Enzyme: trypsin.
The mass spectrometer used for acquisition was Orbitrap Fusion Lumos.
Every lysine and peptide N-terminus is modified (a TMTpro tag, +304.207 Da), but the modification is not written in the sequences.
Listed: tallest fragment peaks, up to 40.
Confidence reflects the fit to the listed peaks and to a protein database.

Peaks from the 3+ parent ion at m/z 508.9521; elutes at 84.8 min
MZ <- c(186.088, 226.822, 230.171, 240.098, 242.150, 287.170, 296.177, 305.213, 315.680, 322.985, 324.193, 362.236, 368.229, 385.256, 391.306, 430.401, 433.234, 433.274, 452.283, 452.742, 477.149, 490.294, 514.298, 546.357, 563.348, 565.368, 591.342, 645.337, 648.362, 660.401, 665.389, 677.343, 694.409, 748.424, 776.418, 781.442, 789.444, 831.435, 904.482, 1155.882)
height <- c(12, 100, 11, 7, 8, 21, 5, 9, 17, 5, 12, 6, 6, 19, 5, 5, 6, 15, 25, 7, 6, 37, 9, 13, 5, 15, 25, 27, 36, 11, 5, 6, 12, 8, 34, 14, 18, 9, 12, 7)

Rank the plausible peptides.
FIESVMEPLR (near certain)

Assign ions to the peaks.
305.213 [whole tag] | 368.229 [y3-NH3] | 385.256 [y3] | 452.283 [b1] | 514.298 [y4] | 565.368 [b2] | 645.337 [y5] | 694.409 [b3] | 781.442 [b4] | 831.435 [y7]